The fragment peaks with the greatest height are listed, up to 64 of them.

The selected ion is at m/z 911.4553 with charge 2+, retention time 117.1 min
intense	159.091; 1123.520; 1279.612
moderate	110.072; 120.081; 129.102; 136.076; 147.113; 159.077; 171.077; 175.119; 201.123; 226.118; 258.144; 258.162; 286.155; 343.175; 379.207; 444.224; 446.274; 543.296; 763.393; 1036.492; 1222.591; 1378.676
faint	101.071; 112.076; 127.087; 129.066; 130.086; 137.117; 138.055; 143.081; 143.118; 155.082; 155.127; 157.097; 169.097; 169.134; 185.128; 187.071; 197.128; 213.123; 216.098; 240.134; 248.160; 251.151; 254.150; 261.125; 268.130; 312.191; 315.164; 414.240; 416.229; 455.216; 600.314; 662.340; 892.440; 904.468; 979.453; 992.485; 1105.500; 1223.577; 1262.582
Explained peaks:
* 175.119 = y1
* 446.274 = y4
* 662.340 = y6
* 763.393 = y7
* 892.440 = y8
* 979.453 = y9
* 1036.492 = y10
* 1123.520 = y11
* 1222.591 = y12
* 1279.612 = y13
* 1378.676 = y14
* 159.077 = b2
* 258.144 = b3
* 444.224 = b4
* 543.296 = b5
* 600.314 = b6
* 1105.500 = y11-H2O
* 1262.582 = y13-NH3
* 240.134 = b3-H2O
* 416.229 = a4
* 129.102 = int(GV-CO)
* 157.097 = int(GV)
* 185.128 = int(AL)
* 201.123 = int(LS)
* 258.162 = int(VW-CO)
* 286.155 = int(VW)
* 343.175 = int(GVW)
* 159.091 = imm. W
Putative peptide: TGVWVGVSGSETSEALSR - firm, 99%
Modified residues: none
Chemical formula: C77H124N22O29
Calculated mass: 1820.8905 Da
Bonds covered: 13 of 17
Observed mass: 1820.896 Da
Order taken from the database: T1-G2, S13-E14, A15-S17

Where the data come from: Taxonomy: Homo sapiens. Experimental condition: material: breast tumour tissue (FFPE) spiked with super-SILAC mix. The peptide ions were fragmented by HCD.